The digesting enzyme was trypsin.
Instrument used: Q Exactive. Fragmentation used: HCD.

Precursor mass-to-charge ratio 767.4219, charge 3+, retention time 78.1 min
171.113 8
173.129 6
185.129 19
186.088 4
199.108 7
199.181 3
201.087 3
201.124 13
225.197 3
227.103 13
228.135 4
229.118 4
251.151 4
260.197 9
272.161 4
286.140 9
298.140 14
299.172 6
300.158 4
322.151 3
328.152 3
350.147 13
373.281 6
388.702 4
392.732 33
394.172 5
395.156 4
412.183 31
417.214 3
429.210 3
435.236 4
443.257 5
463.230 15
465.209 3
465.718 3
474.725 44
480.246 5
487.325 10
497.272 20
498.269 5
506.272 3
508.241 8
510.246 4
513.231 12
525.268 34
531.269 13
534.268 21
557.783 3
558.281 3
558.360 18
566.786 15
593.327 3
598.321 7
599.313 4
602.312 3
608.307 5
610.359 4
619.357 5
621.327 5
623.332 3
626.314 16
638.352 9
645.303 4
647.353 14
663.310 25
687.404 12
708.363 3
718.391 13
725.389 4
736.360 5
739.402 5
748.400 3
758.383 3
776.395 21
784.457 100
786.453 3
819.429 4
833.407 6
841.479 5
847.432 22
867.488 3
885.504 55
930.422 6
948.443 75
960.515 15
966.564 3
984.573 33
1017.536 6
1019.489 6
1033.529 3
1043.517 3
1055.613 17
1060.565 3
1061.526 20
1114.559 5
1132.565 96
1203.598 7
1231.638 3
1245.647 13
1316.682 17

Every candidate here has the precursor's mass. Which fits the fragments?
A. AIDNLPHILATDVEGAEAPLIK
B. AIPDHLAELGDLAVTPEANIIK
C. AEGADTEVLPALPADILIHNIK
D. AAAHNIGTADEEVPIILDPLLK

Which one? B, AIPDHLAELGDLAVTPEANIIK. Ion matches (b and y): 4 for A, 23 for B, 2 for C and 3 for D.

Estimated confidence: very strong, 99%
What each peak is:
- int. LG, 171.113
- int. VT-CO, 173.129
- b2, 185.129
- int. AN, 186.088
- int. TP, 199.108
- int. AE, 201.087
- int. VT, 201.124
- int. PE, 227.103
- int. NI, 228.135
- int. DL, 229.118
- int. HL, 251.151
- y2, 260.197
- int. AVT, 272.161
- int. LGD, 286.140
- int. PEA, 298.140
- int. ANI, 299.172
- int. ELG, 300.158
- int. TPE, 328.152
- int. PDH, 350.147
- y3, 373.281
- y7++, 392.732
- int. PEAN, 412.183
- y8++, 443.257
- int. IPDH, 463.230
- y4, 487.325
- a5, 506.272
- int. PEANI, 525.268
- b5, 534.268
- b11-H2O++, 557.783
- b11-H2O++ isotope, 558.281
- y5, 558.360
- b11++, 566.786
- a6, 619.357
- b12++, 623.332
- int. PEANII, 638.352
- b6, 647.353
- int. PDHLAE, 663.310
- y6, 687.404
- b7, 718.391
- y7, 784.457
- b8, 847.432
- y8-H2O, 867.488
- y8, 885.504
- b9, 960.515
- y9-H2O, 966.564
- y9, 984.573
- b10, 1017.536
- y10, 1055.613
- b11-H2O, 1114.559
- b11, 1132.565
- b12, 1245.647
- b13, 1316.682